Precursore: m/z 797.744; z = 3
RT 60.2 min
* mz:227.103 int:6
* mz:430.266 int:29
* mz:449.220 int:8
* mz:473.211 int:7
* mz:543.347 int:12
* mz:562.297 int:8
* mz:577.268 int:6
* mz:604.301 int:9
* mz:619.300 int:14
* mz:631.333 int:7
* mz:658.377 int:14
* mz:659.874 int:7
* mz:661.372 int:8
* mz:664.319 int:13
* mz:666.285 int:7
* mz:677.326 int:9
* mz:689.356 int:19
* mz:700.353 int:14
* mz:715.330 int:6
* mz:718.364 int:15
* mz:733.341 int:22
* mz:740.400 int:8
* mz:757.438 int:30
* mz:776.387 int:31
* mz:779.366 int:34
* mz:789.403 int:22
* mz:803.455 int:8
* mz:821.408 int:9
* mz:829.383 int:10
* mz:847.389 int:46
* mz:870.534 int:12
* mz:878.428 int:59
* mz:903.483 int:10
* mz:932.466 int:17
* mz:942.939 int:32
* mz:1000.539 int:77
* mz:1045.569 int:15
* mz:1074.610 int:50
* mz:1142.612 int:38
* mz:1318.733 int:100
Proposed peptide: IM(ox)ETLENPEPFGFIVDLPVSK
Probability correct: 99%
Close rivals: none found
PTMs: oxidation on M2 | Monoisotopic mass: 2390.2080 Da | Cleavages seen: 10 of 20 | From protein: Uncharacterized protein (PPAR00522_LOCUS8860, A0A7S0YEV9) | Measured neutral mass: 2390.210 Da | Residues whose order the peaks leave open: I1-L5, P8-E9, P10-F11, G12-F13, P18-K21
Identified fragments: [(227.103, "PE internal"), (430.266, "y4"), (449.220, "PFGF internal"), (473.211, "b4-H2O"), (543.347, "y5"), (604.301, "b5"), (658.377, "y6"), (659.874, "y12(2+)"), (661.372, "PFGFIV internal"), (715.330, "b6-H2O"), (733.341, "b6"), (757.438, "y7"), (829.383, "b7-H2O"), (847.389, "b7"), (870.534, "y8"), (1074.610, "y10"), (1318.733, "y12")]

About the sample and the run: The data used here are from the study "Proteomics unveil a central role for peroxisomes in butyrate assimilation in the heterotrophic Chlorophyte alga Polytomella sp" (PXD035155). The biological material was derived from Polytomella sp. SAG 198.80. Sample details: strain: SAG 198.80; material: cells; medium: HAP medium with acetate (1 gC/L); time: exponential growth phase. Digestion of the proteins employed trypsin. The instrument in this experiment was Q Exactive HF.